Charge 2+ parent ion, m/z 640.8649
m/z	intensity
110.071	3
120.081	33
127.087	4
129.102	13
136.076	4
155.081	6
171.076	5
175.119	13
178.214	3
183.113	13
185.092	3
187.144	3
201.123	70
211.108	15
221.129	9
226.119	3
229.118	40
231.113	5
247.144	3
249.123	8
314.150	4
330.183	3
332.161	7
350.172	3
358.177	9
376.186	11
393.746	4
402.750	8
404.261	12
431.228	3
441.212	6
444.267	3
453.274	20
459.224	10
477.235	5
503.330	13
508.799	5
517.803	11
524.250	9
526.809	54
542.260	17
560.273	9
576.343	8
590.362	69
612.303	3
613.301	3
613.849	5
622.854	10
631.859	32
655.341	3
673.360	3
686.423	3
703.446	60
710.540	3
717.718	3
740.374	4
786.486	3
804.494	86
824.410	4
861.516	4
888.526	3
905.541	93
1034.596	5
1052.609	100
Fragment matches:
175.119 → y1 +R
404.261 → y3 +TK
503.330 → y4 +V
590.362 → y5 +S
703.446 → y6 +L
804.494 → y7 +T
402.750 → y7++
905.541 → y8 +T
453.274 → y8++
1052.609 → y9 +F
526.809 → y9++
576.343 → y10++ +V
229.118 → b2 +EV
376.186 → b3 +F
477.235 → b4 +T
686.423 → y6-NH3
786.486 → y7-H2O
393.746 → y7-H2O++
444.267 → y8-H2O++
1034.596 → y9-H2O
517.803 → y9-H2O++
211.108 → b2-H2O
358.177 → b3-H2O
459.224 → b4-H2O
560.273 → b5-H2O
673.360 → b6-H2O
201.123 → a2
631.859 → parent-H2O++
221.129 → FT-CO internal
231.113 → FT-H2O internal
247.144 → VF internal
249.123 → FT internal
332.161 → FTT-H2O internal
350.172 → FTT internal
120.081 → imm. F
Assignment: EVFTTLSVTKR, probability 99%
Monoisotopic mass: 1279.7136 Da
Intensity explained: 85%
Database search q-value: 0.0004
Species: Homo sapiens

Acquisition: This sample is of Homo sapiens origin. The sample: extract: HLA-I bound peptides (immunoprecipitation). The samples were not digested with a protease. MS2 spectra: HCD, acquired on Orbitrap Fusion Lumos.